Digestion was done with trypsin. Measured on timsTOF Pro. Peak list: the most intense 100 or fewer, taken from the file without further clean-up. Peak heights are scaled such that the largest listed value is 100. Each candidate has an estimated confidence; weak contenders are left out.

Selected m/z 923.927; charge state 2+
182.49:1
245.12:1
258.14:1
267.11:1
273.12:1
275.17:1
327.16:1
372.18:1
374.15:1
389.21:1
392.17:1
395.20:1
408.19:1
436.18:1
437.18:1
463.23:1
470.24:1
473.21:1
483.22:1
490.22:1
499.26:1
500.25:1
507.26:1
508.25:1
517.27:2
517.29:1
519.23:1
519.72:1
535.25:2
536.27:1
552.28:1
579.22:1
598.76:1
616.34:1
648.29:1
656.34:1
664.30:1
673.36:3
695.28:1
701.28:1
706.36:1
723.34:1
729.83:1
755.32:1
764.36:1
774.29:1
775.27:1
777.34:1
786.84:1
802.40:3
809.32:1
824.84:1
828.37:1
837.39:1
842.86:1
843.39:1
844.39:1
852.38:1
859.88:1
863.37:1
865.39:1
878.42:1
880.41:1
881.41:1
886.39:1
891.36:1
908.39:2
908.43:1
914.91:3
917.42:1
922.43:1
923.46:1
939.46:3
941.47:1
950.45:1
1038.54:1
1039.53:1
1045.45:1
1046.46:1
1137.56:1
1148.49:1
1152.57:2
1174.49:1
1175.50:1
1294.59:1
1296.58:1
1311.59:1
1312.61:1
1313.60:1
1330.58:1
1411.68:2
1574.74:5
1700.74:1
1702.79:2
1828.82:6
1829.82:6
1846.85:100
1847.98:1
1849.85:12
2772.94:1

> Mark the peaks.
275.17: y2 +QK, 389.21: y3 +N, 517.27: y4 +Q, 616.34: y5 +V, 673.36: y6 +G, 802.40: y7 +E, 939.46: y8 +H, 470.24: y8^2, 1038.54: y9 +V, 1152.57: y10 +N, 1312.61: y11 +C[+57.0215], 1411.68: y12 +V, 1574.74: y13 +Y, 1702.79: y14 +Q, 880.41: y15^2 +G, 273.12: b3 +SGQ, 436.18: b4 +Y, 535.25: b5 +V, 695.28: b6 +C[+57.0215], 809.32: b7 +N, 908.39: b8 +V, 1045.45: b9 +H, 1174.49: b10 +E, 1330.58: b12 +GV, 729.83: b13^2 +Q, 786.84: b14^2 +N, 1700.74: b15 +Q, 258.14: y2-NH3, 500.25: y4-NH3, 1294.59: y11-H2O, 648.29: y11-NH3^2, 843.39: y14-NH3^2, 891.36: b8-NH3, 245.12: a3, 408.19: a4, 914.91: prec-H2O^2, 1846.85: prec, 437.18: b4+i, 1039.53: y9+i, 1046.46: b9+i, 1175.50: b10+i

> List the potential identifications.
SGQYVC[+57.0215]NVHEGVQNQK [0.99]

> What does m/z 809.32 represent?
m/z 809.32 corresponds to b7, i.e. the first 7 residues (SGQYVCN), charge 1+.